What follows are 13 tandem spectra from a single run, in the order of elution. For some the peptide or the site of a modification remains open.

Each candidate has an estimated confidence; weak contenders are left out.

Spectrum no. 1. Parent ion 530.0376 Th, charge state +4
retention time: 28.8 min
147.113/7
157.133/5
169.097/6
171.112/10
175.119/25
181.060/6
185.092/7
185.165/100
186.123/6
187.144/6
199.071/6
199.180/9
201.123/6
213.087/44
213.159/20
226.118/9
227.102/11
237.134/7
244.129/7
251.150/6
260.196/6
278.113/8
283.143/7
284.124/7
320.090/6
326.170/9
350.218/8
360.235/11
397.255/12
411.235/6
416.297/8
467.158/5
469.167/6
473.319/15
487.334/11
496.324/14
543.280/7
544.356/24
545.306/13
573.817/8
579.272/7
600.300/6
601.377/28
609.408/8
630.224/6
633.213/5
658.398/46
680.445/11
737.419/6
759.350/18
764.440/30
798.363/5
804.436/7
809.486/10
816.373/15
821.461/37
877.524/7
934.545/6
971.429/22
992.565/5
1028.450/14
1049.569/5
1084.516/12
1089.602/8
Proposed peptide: no confident match

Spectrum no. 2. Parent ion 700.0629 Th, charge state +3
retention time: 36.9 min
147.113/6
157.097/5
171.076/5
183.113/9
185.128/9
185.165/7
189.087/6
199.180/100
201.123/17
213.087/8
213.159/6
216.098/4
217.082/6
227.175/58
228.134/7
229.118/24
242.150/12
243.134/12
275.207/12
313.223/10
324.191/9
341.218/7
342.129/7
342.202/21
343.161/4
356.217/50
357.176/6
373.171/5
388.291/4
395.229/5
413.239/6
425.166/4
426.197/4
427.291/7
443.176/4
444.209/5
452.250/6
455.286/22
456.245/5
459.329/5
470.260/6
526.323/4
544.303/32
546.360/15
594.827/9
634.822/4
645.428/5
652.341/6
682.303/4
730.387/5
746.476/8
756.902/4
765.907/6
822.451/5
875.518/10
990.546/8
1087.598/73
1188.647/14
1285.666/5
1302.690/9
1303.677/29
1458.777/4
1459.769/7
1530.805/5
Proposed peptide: LIEVIAGVN[+0.9840]TPDETVSAIKK (0.99)
Peak labels:
147.113 → y1
275.207 → y2
388.291 → y3
459.329 → y4
546.360 → y5
645.428 → y6
746.476 → y7
875.518 → y8
990.546 → y9
1087.598 → y10
544.303 → y10^2+
1188.647 → y11
594.827 → y11^2+
1303.677 → y12
652.341 → y12^2+
1459.769 → y14
730.387 → y14^2+
1530.805 → y15
765.907 → y15^2+
822.451 → y16^2+
227.175 → b2
356.217 → b3
455.286 → b4
1285.666 → y12-H2O
756.902 → y15-H2O^2+
199.180 → a2
427.291 → a4
157.097 → internal-GV
183.113 → internal-TV-H2O
185.128 → internal-IA
185.165 → internal-VI-CO
189.087 → internal-N[+0.9840]T-CO
201.123 → internal-TV
213.087 → internal-PD
213.159 → internal-VI
217.082 → internal-N[+0.9840]T
228.134 → internal-AGV
229.118 → internal-EV
242.150 → internal-IAG
243.134 → internal-IE
313.223 → internal-AIK
324.191 → internal-IEV-H2O
341.218 → internal-VIAG
342.129 → internal-PDE
342.202 → internal-IEV
343.161 → internal-AGVN[+0.9840]
373.171 → internal-GVN[+0.9840]T
413.239 → internal-EVIA
443.176 → internal-TPDE

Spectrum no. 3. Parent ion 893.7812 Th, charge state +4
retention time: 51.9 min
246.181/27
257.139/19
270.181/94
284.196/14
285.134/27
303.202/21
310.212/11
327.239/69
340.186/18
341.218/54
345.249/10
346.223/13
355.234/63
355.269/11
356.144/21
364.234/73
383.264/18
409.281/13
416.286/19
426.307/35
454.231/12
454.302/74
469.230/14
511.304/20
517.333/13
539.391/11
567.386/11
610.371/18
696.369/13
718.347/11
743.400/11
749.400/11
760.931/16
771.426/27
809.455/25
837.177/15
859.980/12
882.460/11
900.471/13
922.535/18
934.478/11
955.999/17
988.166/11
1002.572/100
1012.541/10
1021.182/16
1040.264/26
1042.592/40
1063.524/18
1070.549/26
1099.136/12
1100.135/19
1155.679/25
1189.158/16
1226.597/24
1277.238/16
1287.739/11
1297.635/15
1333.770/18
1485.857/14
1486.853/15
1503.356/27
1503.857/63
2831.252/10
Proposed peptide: AIGLVIPELNGK[+57.0215]LIGSAQRVPTPTGSTTILTAVVK (0.35)
Peak labels:
246.181 → y2
345.249 → y3
416.286 → y4
517.333 → y5
1287.739 → y13
1485.857 → y15
1042.592 → y21^2+
1099.136 → y22^2+
1155.679 → y23^2+
1333.770 → y26^2+
1503.356 → y29^2+
1002.572 → y29^3+
1040.264 → y30^3+
355.234 → b4
454.302 → b5
567.386 → b6
327.239 → y3-H2O
426.307 → a5
539.391 → a6
270.181 → internal-GLV
284.196 → internal-IGL
310.212 → internal-VIP
340.186 → internal-IPE
383.264 → internal-IGLV
454.231 → internal-PELN
696.369 → internal-PELNGK[+57.0215]
1486.853 → y15 isotope
1503.857 → y29^2+ isotope

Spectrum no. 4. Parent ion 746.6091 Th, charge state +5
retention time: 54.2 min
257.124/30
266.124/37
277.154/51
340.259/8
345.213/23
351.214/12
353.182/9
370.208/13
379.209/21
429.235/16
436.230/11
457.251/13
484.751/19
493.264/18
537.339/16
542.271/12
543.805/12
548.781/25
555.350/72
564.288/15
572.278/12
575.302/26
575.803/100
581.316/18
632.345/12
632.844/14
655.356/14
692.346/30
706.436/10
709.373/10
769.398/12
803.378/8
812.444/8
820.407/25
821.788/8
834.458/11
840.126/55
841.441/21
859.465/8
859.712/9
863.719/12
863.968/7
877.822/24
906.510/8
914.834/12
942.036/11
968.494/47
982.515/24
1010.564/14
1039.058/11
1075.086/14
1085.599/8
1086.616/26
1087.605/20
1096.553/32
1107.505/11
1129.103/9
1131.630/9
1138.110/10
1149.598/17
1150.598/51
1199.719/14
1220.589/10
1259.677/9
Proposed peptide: YLAGHLGGAQQLGAQIEHNEIDLVIFLRDPLTPK selected as M+2 (0.90)
Peak labels:
345.213 → y3
555.350 → y5
1199.719 → y10
706.436 → y12^2+
942.036 → y16^2+
1010.564 → y17^2+
1075.086 → y18^2+
1131.630 → y19^2+
1259.677 → y22^2+
840.126 → y22^3+
877.822 → y23^3+
277.154 → b2
542.271 → b5
655.356 → b6
769.398 → b8
968.494 → b10
484.751 → b10^2+
1096.553 → b11
548.781 → b11^2+
537.339 → y5-H2O
257.124 → internal-QQ
266.124 → internal-AGH
370.208 → internal-QQL
379.209 → internal-LAGH

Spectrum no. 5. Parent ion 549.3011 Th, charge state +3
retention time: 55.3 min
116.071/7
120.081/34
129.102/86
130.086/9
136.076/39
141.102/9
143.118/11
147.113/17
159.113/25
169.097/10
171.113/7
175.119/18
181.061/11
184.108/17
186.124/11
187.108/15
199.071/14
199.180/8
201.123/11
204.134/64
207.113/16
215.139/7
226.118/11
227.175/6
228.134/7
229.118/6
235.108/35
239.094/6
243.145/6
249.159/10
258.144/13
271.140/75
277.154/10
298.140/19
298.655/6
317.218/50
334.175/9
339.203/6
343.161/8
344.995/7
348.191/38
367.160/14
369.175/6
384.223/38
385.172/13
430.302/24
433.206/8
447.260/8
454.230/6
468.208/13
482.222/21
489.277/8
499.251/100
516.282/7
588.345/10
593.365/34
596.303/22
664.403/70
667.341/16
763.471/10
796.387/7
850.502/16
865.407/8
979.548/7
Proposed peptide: [+57.0215]-VNLDPAESVAYLIGK (0.75)
Peak labels:
147.113 → y1
204.134 → y2
317.218 → y3
159.113 → y3^2+
430.302 → y4
593.365 → y5
664.403 → y6
763.471 → y7
850.502 → y8
979.548 → y9
271.140 → b2
384.223 → b3
499.251 → b4
596.303 → b5
667.341 → b6
796.387 → b7
130.086 → y1-NH3
186.124 → y2-H2O
187.108 → y2-NH3
482.222 → b4-NH3
865.407 → b8-H2O
129.102 → a1
243.145 → a2
141.102 → internal-PA-CO
143.118 → internal-VA-CO
169.097 → internal-PA
171.113 → internal-VA
199.180 → internal-LI-CO
201.123 → internal-LD-CO
207.113 → internal-AY-CO
227.175 → internal-LI
228.134 → internal-NL
229.118 → internal-LD
235.108 → internal-AY
249.159 → internal-YL-CO
258.144 → internal-SVA
277.154 → internal-YL
298.140 → internal-PAE
334.175 → internal-VAY
343.161 → internal-NLD
348.191 → internal-AYL
385.172 → internal-PAES
447.260 → internal-VAYL
136.076 → imm Y

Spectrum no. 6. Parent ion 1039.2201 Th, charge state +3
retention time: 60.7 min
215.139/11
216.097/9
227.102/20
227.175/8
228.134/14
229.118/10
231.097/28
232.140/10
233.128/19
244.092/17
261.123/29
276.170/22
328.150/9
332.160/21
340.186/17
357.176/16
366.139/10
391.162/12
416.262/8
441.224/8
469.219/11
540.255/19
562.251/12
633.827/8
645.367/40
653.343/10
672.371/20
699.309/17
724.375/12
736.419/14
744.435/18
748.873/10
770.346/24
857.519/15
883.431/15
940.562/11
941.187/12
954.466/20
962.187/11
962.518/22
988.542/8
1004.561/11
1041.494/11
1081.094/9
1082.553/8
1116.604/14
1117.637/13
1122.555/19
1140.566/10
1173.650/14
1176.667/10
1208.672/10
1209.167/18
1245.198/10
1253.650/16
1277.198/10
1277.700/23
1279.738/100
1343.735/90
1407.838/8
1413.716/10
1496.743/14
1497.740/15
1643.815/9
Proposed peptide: TEPYAHALASVINEFKPEIM[+15.9949]LVGATAIGR selected as M+1 (0.99)
Peak labels:
232.140 → y2
416.262 → y4
645.367 → y7
744.435 → y8
857.519 → y9
1004.561 → y10
1117.637 → y11
1343.735 → y13
672.371 → y13^2+
736.419 → y14^2+
1081.094 → y20^2+
1116.604 → y21^2+
1208.672 → y23^2+
1277.198 → y24^2+
962.187 → y27^3+
231.097 → b2
328.150 → b3
562.251 → b5
699.309 → b6
770.346 → b7
883.431 → b8
954.466 → b9
1041.494 → b10
1140.566 → b11
1253.650 → b12
1496.743 → b14
748.873 → b14^2+
1643.815 → b15
940.562 → y10-CH4SO
1279.738 → y13-CH4SO
1407.838 → y14-CH4SO
1176.667 → y23-CH4SO^2+
1245.198 → y24-CH4SO^2+
1122.555 → b11-H2O
216.097 → internal-NE-CO
227.102 → internal-EP
228.134 → internal-IN
233.128 → internal-PY-CO
244.092 → internal-NE
261.123 → internal-PY
276.170 → internal-FK
332.160 → internal-PYA
340.186 → internal-PEI
357.176 → internal-INE
391.162 → internal-NEF
469.219 → internal-PYAH
540.255 → internal-PYAHA
653.343 → internal-PYAHAL
962.518 → y27^3+ isotope
1209.167 → y23^2+ isotope
1277.700 → y24^2+ isotope
1497.740 → b14 isotope

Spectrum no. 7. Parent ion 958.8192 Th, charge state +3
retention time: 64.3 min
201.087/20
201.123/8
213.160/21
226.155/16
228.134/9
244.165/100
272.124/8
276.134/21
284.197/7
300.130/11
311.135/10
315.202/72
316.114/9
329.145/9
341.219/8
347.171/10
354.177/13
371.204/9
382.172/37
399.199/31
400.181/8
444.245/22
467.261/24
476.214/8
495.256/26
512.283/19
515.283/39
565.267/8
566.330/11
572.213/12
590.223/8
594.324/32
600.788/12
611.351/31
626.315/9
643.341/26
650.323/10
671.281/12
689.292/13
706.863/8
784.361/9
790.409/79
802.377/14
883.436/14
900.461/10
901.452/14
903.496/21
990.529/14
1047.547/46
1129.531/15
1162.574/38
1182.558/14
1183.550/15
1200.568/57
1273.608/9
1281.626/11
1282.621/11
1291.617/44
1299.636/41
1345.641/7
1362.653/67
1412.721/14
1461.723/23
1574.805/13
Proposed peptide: GAGNVLVSMAGDGAVLVAEDGSIFQAEAPK selected as M+1 (0.99)
Peak labels:
244.165 → y2
315.202 → y3
444.245 → y4
515.283 → y5
643.341 → y6
790.409 → y7
903.496 → y8
990.529 → y9
1047.547 → y10
1162.574 → y11
1291.617 → y12
1362.653 → y13
1461.723 → y14
1574.805 → y15
300.130 → b4
399.199 → b5
512.283 → b6
611.351 → b7
900.461 → b10
1129.531 → b13
1200.568 → b14
1299.636 → b15
1412.721 → b16
226.155 → y2-H2O
626.315 → y6-NH3
1273.608 → y12-H2O
382.172 → b5-NH3
495.256 → b6-NH3
594.324 → b7-NH3
883.436 → b10-NH3
1182.558 → b14-H2O
1183.550 → b14-NH3
1281.626 → b15-H2O
371.204 → a5
201.087 → internal-AE
201.123 → internal-SI
213.160 → internal-VL
228.134 → internal-GAV
272.124 → internal-AEA
276.134 → internal-FQ
284.197 → internal-AVL
311.135 → internal-QAE-H2O
316.114 → internal-AED
329.145 → internal-QAE
341.219 → internal-GAVL
347.171 → internal-FQA
400.181 → internal-QAEA
476.214 → internal-FQAE
1282.621 → b15-H2O isotope

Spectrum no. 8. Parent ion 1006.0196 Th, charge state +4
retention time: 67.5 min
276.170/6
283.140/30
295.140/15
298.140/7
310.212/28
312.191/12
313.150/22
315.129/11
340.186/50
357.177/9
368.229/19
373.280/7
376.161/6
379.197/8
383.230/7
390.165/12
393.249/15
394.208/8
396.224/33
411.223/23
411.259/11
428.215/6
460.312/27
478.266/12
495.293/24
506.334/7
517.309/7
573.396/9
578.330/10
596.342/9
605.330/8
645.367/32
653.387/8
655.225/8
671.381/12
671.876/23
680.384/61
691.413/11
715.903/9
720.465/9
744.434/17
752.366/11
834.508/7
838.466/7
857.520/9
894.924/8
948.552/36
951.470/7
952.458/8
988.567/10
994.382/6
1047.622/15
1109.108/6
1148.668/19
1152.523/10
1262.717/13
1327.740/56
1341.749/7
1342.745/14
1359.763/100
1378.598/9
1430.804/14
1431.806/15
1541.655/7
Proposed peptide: ANPIVTIEMEN[+0.9840]GDIM[+15.9949]KAELYPEIAPNTVNNFISLIK selected as M+2 (0.75); ANPIVTIEMENGDIM[+15.9949]KAELYPEIAPNTVNNFISLIK selected as M+3 (0.10); ANPIVTIEM[+15.9949]ENGDIMKAELYPEIAPNTVNNFISLIK selected as M+3 (0.05)
Peak labels under the best match:
373.280 → y3
460.312 → y4
573.396 → y5
720.465 → y6
834.508 → y7
948.552 → y8
1047.622 → y9
1148.668 → y10
1262.717 → y11
1359.763 → y12
680.384 → y12^2+
1430.804 → y13
715.903 → y13^2+
283.140 → b3
396.224 → b4
495.293 → b5
596.342 → b6
838.466 → b8
1341.749 → y12-H2O
1342.745 → y12-NH3
671.381 → y12-H2O^2+
671.876 → y12-NH3^2+
379.197 → b4-NH3
478.266 → b5-NH3
578.330 → b6-H2O
691.413 → b7-H2O
368.229 → a4
295.140 → internal-PNT-H2O
310.212 → internal-PIV
313.150 → internal-PNT
340.186 → internal-PEI
376.161 → internal-NNF
390.165 → internal-YPE
411.223 → internal-PEIA
411.259 → internal-PIVT
653.387 → internal-PIVTIE
1431.806 → y13 isotope

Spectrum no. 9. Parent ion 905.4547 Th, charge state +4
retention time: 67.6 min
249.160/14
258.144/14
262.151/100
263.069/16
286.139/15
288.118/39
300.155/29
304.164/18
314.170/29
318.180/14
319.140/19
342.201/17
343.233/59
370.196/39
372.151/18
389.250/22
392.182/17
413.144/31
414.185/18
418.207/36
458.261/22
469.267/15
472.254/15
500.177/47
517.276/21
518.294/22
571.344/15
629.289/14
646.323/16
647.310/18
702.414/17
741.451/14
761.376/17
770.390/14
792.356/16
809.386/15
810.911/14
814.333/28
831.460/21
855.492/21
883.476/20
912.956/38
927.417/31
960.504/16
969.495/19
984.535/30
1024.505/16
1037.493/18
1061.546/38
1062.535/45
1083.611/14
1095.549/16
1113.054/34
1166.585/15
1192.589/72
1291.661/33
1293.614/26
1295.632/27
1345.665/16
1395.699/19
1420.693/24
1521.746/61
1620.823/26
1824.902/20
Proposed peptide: VFGNVEYIDAQGVTGELGFVTEVMTEEALENKK selected as M+2 (0.99)
Peak labels:
389.250 → y3
518.294 → y4
702.414 → y6
831.460 → y7
960.504 → y8
1061.546 → y9
1192.589 → y10
1291.661 → y11
1420.693 → y12
1521.746 → y13
761.376 → y13^2+
1620.823 → y14
810.911 → y14^2+
1824.902 → y16
912.956 → y16^2+
969.495 → y17^2+
1062.535 → y19^2+
1113.054 → y20^2+
304.164 → b3
418.207 → b4
517.276 → b5
646.323 → b6
809.386 → b7
1037.493 → b9
1293.614 → b12
1395.699 → y26-H2O^2+
629.289 → b6-NH3
792.356 → b7-NH3
258.144 → internal-GVT
288.118 → internal-TGE
300.155 → internal-IDA
314.170 → internal-EAL
318.180 → internal-LGF
319.140 → internal-FGN
372.151 → internal-DAQG
392.182 → internal-VEY

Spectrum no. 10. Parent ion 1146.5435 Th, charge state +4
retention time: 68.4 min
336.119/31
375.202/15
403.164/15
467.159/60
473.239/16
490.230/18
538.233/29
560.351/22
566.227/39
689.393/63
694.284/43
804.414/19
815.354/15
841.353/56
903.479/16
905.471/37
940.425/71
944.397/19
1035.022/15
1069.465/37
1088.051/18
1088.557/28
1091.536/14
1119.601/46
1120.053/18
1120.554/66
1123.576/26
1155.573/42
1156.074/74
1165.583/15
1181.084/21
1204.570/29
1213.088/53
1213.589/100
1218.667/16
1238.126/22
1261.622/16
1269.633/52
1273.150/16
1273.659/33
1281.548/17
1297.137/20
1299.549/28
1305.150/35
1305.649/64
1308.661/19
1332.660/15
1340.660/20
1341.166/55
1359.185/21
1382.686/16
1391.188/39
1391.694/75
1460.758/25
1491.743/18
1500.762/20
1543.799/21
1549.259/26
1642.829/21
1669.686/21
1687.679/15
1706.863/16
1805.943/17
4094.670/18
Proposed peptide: MGYDVQFVETEWDSITAALDAGNFDVVM[+15.9949]NQVTITDERKEK selected as M+2 (0.99)
Peak labels:
560.351 → y4
689.393 → y5
804.414 → y6
905.471 → y7
1119.601 → y9
1218.667 → y10
1460.758 → y12
1706.863 → y14
1805.943 → y15
903.479 → y15^2+
1091.536 → y18^2+
1120.053 → y19^2+
1155.573 → y20^2+
1213.088 → y21^2+
1269.633 → y22^2+
1305.150 → y23^2+
1340.660 → y24^2+
1391.188 → y25^2+
467.159 → b4
566.227 → b5
694.284 → b6
841.353 → b7
940.425 → b8
1069.465 → b9
1299.549 → b11
1687.679 → b14
1543.799 → y13-CH4SO
1088.051 → y19-CH4SO^2+
1123.576 → y20-CH4SO^2+
1181.084 → y21-CH4SO^2+
1204.570 → y21-NH3^2+
1273.150 → y23-CH4SO^2+
1308.661 → y24-CH4SO^2+
1359.185 → y25-CH4SO^2+
1382.686 → y25-NH3^2+
1281.548 → b11-H2O
1669.686 → b14-H2O
538.233 → a5
336.119 → internal-GYD
375.202 → internal-VQF
490.230 → internal-DVQF
1088.557 → y19-CH4SO^2+ isotope
1120.554 → y19^2+ isotope
1156.074 → y20^2+ isotope
1213.589 → y21^2+ isotope
1273.659 → y23-CH4SO^2+ isotope
1305.649 → y23^2+ isotope
1341.166 → y24^2+ isotope
1391.694 → y25^2+ isotope

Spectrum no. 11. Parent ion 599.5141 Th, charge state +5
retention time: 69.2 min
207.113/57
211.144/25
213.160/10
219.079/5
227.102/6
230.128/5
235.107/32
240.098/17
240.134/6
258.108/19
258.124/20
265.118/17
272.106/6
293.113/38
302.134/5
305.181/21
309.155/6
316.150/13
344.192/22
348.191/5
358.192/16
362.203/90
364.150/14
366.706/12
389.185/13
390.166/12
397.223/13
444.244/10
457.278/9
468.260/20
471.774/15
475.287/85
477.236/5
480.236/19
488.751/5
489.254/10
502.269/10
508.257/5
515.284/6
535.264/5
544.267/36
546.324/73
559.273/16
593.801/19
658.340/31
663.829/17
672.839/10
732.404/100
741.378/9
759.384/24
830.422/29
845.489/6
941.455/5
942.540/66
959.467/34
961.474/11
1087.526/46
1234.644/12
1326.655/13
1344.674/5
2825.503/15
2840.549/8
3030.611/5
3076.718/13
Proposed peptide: SDLKDVTAEQVASMVIAYEPIWAIGTGK selected as M+1 (0.99)
Peak labels:
305.181 → y3
362.203 → y4
475.287 → y5
546.324 → y6
732.404 → y7
366.706 → y7^2+
845.489 → y8
942.540 → y9
471.774 → y9^2+
1234.644 → y11
316.150 → b3
444.244 → b4
559.273 → b5
658.340 → b6
759.384 → b7
830.422 → b8
959.467 → b9
480.236 → b9^2+
1087.526 → b10
544.267 → b10^2+
593.801 → b11^2+
1344.674 → b13
672.839 → b13^2+
961.474 → b18^2+
344.192 → y4-H2O
457.278 → y5-H2O
358.192 → y7-NH3^2+
741.378 → b7-H2O
941.455 → b9-H2O
535.264 → b10-H2O^2+
1326.655 → b13-H2O
663.829 → b13-H2O^2+
207.113 → internal-AY-CO
211.144 → internal-PI
213.160 → internal-VI
219.079 → internal-SM
227.102 → internal-EP
230.128 → internal-WA-CO
235.107 → internal-AY
240.098 → internal-EQ-H2O
258.108 → internal-EQ
258.124 → internal-WA
265.118 → internal-YE-CO
293.113 → internal-YE
302.134 → internal-TAE
348.191 → internal-IAY
364.150 → internal-AYE
389.185 → internal-VASM
390.166 → internal-YEP
397.223 → internal-PIW
468.260 → internal-PIWA
477.236 → internal-IAYE

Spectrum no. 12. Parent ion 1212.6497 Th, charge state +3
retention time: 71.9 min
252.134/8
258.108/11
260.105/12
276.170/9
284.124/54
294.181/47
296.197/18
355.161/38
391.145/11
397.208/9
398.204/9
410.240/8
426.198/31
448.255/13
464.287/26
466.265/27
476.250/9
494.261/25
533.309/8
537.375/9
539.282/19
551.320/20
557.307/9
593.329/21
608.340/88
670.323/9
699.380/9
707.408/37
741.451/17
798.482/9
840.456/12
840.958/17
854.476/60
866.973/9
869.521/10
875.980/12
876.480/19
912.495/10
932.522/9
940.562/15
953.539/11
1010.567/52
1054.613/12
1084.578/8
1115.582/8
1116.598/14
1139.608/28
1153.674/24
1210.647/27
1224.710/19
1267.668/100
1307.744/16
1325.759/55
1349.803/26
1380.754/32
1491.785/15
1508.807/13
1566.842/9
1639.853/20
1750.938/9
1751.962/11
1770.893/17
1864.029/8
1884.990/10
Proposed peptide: KLPVVNFAAGGVATPADAALMMQLGAEGVFVGSGIFK selected as M+2 (0.99)
Peak labels:
294.181 → y2
464.287 → y4
551.320 → y5
608.340 → y6
707.408 → y7
854.476 → y8
953.539 → y9
1010.567 → y10
1139.608 → y11
1210.647 → y12
1267.668 → y13
1380.754 → y14
1508.807 → y15
1639.853 → y16
1770.893 → y17
537.375 → b5
798.482 → b7
869.521 → b8
940.562 → b9
1054.613 → b11
1153.674 → b12
1224.710 → b13
1325.759 → b14
840.456 → b18^2+
1750.938 → b19
875.980 → b19^2+
1864.029 → b20
932.522 → b20^2+
276.170 → y2-H2O
533.309 → y5-H2O
1491.785 → y15-NH3
1307.744 → b14-H2O
866.973 → b19-H2O^2+
258.108 → internal-ADA
260.105 → internal-MQ
284.124 → internal-PAD
296.197 → internal-PVV
355.161 → internal-PADA
391.145 → internal-MMQ
410.240 → internal-PVVN
426.198 → internal-PADAA
539.282 → internal-PADAAL
557.307 → internal-PVVNF
840.958 → b18^2+ isotope
876.480 → b19^2+ isotope

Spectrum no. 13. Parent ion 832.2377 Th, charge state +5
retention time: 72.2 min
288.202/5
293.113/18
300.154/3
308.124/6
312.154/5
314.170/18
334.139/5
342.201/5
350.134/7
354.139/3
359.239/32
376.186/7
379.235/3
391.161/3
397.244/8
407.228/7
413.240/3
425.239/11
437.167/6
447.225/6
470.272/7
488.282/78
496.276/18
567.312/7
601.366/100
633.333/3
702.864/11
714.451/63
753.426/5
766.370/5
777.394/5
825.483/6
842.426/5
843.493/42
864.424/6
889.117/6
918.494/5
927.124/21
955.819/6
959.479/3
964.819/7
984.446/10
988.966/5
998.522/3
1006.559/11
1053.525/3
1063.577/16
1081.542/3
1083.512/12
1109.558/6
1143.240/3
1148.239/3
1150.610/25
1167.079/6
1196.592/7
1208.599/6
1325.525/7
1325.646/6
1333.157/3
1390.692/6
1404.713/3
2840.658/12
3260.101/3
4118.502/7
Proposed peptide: VVDVTHDSMVIELTGHQDKLDAFLDLLSGYEILELAR selected as M+2 (0.98)
Peak labels:
359.239 → y3
488.282 → y4
601.366 → y5
714.451 → y6
843.493 → y7
1006.559 → y8
1063.577 → y9
1150.610 → y10
314.170 → b3
413.240 → b4
766.370 → b7
984.446 → b9
1083.512 → b10
1196.592 → b11
1325.646 → b12
988.966 → b18^2+
1109.558 → b20^2+
1167.079 → b21^2+
927.124 → b25^3+
964.819 → b26^3+
470.272 → y4-H2O
825.483 → y7-H2O
496.276 → b5-H2O
633.333 → b6-H2O
293.113 → internal-YE
300.154 → internal-LDA
308.124 → internal-SGY
334.139 → internal-DAF
342.201 → internal-VIE
350.134 → internal-GYE
354.139 → internal-THD
376.186 → internal-FLD
437.167 → internal-SGYE
447.225 → internal-LDAF

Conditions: The biological material was derived from Roseburia intestinalis L1-82. Mid-exponential cultures; bead-beating lysis, TCA precipitation, SDS-PAGE cut into five slices, in-gel tryptic digestion, C18 ZipTip desalting; nanoLC-MS/MS on Q Exactive; MaxQuant label-free quantification. Proteins were cut into peptides with trypsin. MS/MS on Q Exactive, fragmentation by HCD.